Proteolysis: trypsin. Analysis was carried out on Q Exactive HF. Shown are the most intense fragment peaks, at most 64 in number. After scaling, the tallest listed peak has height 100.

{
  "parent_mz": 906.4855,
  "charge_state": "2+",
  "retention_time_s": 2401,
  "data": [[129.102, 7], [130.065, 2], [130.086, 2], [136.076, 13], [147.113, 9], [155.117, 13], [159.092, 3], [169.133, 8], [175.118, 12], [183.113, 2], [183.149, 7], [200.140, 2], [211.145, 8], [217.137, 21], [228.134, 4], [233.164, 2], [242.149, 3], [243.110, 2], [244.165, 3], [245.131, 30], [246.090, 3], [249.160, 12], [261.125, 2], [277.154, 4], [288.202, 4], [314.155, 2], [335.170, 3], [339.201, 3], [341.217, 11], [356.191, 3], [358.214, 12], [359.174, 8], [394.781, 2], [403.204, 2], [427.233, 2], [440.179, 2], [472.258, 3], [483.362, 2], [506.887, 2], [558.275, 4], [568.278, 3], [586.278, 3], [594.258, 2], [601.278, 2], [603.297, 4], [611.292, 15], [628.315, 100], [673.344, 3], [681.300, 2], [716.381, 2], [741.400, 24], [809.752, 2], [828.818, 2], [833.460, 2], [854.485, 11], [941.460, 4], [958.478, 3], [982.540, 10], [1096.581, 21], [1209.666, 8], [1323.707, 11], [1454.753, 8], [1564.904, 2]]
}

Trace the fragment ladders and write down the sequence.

The precursor sits at m/z 906.4855 with charge 2+, so the neutral mass is 1810.956 Da.

The y ions, taken from the C-terminus, build up from water plus a proton (19.018):
y1 175.118: +156.100 = R
y3 403.204: +228.086 = perhaps M + P, or N + N (order unknown)
y5 628.315: +225.111 = perhaps P + Q (order unknown)
y6 741.400: +113.085 = L/I
y7 854.485: +113.085 = L/I
y8 982.540: +128.055 = Q
y9 1096.581: +114.041 = N
y10 1209.666: +113.085 = L/I
y11 1323.707: +114.041 = N
y12 1454.753: +131.046 = M
End of the y ladder to MH+: 357.21 = a gap (residues unknown)

b series, read from the N-terminus, beginning at a proton (1.007):
b2 245.131: +244.124 = perhaps F + P, or L/I + M (order unknown)
b3 358.214: +113.083 = L/I
b5 603.297: +245.083 = perhaps M + N (order unknown)
b6 716.381: +113.084 = L/I
b8 958.478: +242.097 = perhaps N + Q (order unknown)

Partial sequence: [gap 244.124]LMNLNQLL[gap 225.111][gap 228.086]R. Any L could be I.

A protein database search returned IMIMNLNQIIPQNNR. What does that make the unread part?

- IM: calculated 244.125, observed 244.124
- PQ: calculated 225.111, observed 225.111
- NN: calculated 228.086, observed 228.086
Total: 1810.955 Da calculated, 1810.956 Da from the precursor.

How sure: 99%
Matched peaks: 175.12 -> y1+, 183.15 -> internal IP-CO, 200.14 -> internal NL-CO, 211.15 -> internal IP, 217.14 -> a2+, 228.13 -> internal NL, 242.15 -> internal QI, 243.11 -> internal NQ, 245.13 -> b2+, 246.09 -> internal MN, 339.20 -> internal IPQ, 356.19 -> internal LNQ, 358.21 -> b3+, 359.17 -> internal IMN, 403.20 -> y3+, 472.26 -> internal IMNL, 603.30 -> b5+, 611.29 -> y5-NH3+, 628.32 -> y5+, 716.38 -> b6+, 741.40 -> y6+, 854.49 -> y7+, 941.46 -> b8-NH3+, 958.48 -> b8+, 982.54 -> y8+, 1096.58 -> y9+, 1209.67 -> y10+, 1323.71 -> y11+, 1454.75 -> y12+